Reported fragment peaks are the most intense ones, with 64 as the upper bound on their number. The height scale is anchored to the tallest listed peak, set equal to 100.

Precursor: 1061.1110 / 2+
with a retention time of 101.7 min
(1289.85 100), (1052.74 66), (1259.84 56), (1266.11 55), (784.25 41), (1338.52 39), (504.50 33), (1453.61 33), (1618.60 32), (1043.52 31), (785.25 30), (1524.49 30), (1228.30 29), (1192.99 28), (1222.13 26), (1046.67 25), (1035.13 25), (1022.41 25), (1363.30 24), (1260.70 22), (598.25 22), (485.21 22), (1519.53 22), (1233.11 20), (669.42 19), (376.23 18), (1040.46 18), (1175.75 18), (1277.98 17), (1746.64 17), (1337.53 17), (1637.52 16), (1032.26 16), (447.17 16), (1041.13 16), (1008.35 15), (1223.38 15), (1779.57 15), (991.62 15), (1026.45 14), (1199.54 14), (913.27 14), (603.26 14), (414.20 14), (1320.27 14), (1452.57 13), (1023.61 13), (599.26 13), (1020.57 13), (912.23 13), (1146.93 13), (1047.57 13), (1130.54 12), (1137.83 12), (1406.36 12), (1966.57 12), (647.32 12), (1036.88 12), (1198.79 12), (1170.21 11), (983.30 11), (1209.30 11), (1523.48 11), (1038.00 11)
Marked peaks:
mz,ion
376.23,y1
414.20,b2
485.21,b3
504.50,y2
598.25,b4
603.26,y3
669.42,b5
784.25,b6
991.62,y6
1130.54,b8
1337.53,y8
1452.57,y9
1523.48,y10
First choice: [TMT6plex]-LAALADQW[Dioxidation]QFLVQK[TMT6plex] - 0.90
Precursor mass error: +1.8 ppm; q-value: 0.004; Source protein: Spectrin alpha chain, non-erythrocytic 1 (Sptan1, P16546); Location: 1633-1646; Organism: Mus musculus; Measured neutral mass: 2120.207 Da

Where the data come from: Biological source: Mus musculus. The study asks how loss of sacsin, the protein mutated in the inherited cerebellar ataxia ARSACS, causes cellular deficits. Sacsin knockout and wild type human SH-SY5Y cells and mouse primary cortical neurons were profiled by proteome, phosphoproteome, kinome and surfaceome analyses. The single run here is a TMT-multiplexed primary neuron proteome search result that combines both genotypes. The sample was digested using trypsin. Fragmentation type: CID. The fragment scans are low resolution (about ±0.5 m/z).